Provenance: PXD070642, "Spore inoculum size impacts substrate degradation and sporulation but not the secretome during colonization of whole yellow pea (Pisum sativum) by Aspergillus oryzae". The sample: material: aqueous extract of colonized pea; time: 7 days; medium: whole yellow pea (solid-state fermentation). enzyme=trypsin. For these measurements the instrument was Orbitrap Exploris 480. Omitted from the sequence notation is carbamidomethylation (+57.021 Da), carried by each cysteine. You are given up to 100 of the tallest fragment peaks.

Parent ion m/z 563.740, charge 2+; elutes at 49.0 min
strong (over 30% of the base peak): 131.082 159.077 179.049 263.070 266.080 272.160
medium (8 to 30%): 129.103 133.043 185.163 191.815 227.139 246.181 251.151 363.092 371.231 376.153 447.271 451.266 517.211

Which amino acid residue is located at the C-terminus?
Cysteine, C.

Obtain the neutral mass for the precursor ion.
Applying (m/z − 1.00728) × 2 yields 1125.465 Da.

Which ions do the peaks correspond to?
131.082: a(2) | 133.043: imm(C(cam)) | 159.077: b(2) | 179.049: y(1) | 263.070: DM[Oxidation] internal | 266.080: y(2) | 272.160: b(3) | 363.092: y(3)-18 | 371.231: b(4) | 376.153: DM[Oxidation]L internal

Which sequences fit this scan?
SALVDM[Oxidation]LDSC [0.99]

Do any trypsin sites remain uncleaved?
Zero missed sites.

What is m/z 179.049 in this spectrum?
The peak at m/z 179.049 is assigned to y(1), which represents the last residue (C), charge 1+.

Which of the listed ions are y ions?
y1 and y2.

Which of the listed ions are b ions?
b2, b3 and b4.